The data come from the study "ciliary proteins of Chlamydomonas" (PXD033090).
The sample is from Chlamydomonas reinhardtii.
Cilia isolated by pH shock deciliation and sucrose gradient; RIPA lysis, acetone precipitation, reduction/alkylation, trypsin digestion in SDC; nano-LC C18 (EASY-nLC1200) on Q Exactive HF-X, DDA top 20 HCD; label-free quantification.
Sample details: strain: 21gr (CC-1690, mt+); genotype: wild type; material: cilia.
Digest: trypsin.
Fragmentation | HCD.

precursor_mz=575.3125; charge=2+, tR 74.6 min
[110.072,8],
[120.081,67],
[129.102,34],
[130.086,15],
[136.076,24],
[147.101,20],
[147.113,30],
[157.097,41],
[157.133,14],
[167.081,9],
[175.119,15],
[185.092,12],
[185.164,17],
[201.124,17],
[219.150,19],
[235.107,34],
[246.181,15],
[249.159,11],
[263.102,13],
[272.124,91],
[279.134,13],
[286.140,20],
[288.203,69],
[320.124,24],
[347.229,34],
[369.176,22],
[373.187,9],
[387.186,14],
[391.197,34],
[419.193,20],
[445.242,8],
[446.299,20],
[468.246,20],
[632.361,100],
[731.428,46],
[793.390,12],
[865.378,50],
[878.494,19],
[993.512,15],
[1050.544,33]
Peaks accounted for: {"y1": 147.113, "y2": 246.181, "y3": 347.229, "y4": 446.299, "y6": 632.361, "y7": 731.428, "y8": 878.494, "y10": 1050.544, "b2": 157.097, "b3": 272.124, "b4": 419.193, "y1-NH3": 130.086, "a2": 129.102, "a4": 391.197, "int VT": 201.124, "int DF-CO": 235.107, "int DF": 263.102, "int VGE": 286.140, "int GDF": 320.124, "int GEVT": 387.186, "F immonium": 120.081}
Shortlist:
1) VGDFVGEVTVK	high, 99%
Mods: none; Elemental formula: C52H84N12O17; Calculated monoisotopic mass: 1148.6077 Da; Precursor mass error: +2.4 ppm; Share of listed intensity explained: 66%; Cleavages seen: 9 of 10; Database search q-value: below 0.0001; Protein: PF6 protein (CHLRE_10g434400v5, Q9ATK5); Taxon: Chlamydomonas reinhardtii; Precursor neutral mass: 1148.610 Da